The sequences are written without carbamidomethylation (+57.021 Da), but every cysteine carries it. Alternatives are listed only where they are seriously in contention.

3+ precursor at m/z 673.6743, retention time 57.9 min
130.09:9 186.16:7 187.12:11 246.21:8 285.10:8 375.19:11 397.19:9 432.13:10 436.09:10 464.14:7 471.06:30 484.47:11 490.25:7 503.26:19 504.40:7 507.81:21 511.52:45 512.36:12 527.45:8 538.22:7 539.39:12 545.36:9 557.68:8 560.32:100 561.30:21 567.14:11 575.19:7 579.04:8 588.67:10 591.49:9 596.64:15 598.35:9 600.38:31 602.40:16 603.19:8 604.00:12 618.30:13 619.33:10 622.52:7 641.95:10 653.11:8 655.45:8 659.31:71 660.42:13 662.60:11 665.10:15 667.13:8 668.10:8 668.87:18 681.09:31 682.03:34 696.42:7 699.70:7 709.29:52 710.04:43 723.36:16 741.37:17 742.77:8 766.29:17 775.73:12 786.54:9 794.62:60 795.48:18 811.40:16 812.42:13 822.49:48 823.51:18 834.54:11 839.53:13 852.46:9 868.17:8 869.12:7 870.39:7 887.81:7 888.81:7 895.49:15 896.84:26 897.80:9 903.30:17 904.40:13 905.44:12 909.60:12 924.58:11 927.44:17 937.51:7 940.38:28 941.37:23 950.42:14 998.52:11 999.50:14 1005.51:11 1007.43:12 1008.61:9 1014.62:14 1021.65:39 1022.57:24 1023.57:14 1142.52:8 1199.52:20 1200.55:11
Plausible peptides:
* GGIGM(+15.99)GLGPGGQPIDANHLNK [0.99]
Modified residues: oxidation on M5 | Elemental formula: C85H139N27O28S | Calculated mass: 2018.0004 Da | Mass error: +0.4 ppm | Intensity explained: 32% | Backbone bonds with an ion: 13 of 20 | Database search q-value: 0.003 | Source protein: Heterogeneous nuclear ribonucleoprotein M (HNRNPM, P52272) | Protein's organism: Homo sapiens | Peptide ends: one end was not made by the enzyme | Order taken from the database: G1-I3, P9-G10, A16-N17, H18-K21
Peak annotations:
285.10,b(4)
432.13,b(5)
436.09,b(11)(2+)
511.52,y(4)
512.36,y(4) isotope
579.04,y(17)(3+)
602.40,b(7)
604.00,y(11)(2+)
659.31,b(8)
660.42,b(8) isotope
662.60,b(15)(2+)
681.09,y(13)(2+)
696.42,y(6)
709.29,y(14)(2+)
766.29,y(15)(2+)
794.62,y(16)(2+)
811.40,y(7)
868.17,y(17)(2+)
870.39,b(11)
896.84,y(18)(2+)
924.58,y(8)
998.52,b(12)
1021.65,y(9)
1022.57,y(9) isotope

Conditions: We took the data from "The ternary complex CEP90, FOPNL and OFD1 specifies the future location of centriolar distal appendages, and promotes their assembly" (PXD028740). This sample is of Homo sapiens origin. Proteins were digested with trypsin. MS/MS on Orbitrap Fusion, fragmentation by CID. The fragment scans are low resolution (about ±0.5 m/z).